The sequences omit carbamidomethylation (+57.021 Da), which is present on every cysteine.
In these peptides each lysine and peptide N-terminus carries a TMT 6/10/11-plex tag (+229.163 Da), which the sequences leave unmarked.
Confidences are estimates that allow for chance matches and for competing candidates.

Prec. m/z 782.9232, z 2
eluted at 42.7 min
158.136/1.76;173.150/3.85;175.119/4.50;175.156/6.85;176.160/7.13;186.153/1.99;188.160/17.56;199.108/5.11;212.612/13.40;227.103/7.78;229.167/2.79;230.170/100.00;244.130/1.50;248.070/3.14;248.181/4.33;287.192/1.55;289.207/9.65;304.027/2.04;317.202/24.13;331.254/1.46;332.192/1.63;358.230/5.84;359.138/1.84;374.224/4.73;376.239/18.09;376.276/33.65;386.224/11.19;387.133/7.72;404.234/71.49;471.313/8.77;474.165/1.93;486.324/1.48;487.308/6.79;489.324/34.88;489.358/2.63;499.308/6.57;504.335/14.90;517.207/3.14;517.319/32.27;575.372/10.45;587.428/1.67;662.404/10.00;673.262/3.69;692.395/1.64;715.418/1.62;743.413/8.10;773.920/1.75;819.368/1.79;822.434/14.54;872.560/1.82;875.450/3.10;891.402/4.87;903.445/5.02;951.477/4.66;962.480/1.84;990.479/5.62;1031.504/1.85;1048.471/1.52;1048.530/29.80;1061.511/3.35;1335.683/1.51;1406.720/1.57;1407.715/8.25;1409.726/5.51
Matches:
- SSLPECSAQK (very strong)
Error: -0.9 ppm | Protein match: MKIAA0670 protein (Acin1, Q80TU6) | Residues: 448-457
Ion assignments:
199.108 → PE-CO internal
227.103 → PE internal
230.170 → whole tag
248.070 → CS internal
289.207 → a1
317.202 → b1
376.239 → a2
376.276 → y1
386.224 → b2-H2O
387.133 → PEC internal
404.234 → b2
474.165 → PECS internal
486.324 → y2-H2O
487.308 → y2-NH3
489.324 → a3
499.308 → b3-H2O
504.335 → y2
517.319 → b3
575.372 → y3
662.404 → y4
673.262 → PECSAQ internal
715.418 → a5
743.413 → b5
773.920 → precursor-H2O²⁺
822.434 → y5
875.450 → a6
903.445 → b6
951.477 → y6
962.480 → a7
990.479 → b7
1031.504 → y7-NH3
1048.530 → y7
1061.511 → b8

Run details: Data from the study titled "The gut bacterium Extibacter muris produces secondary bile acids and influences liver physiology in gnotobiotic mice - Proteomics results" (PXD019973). In terms of species, the sample is from Mus musculus. Conditions of this sample: material: liver. Protease: trypsin. For these measurements the instrument was Q Exactive HF.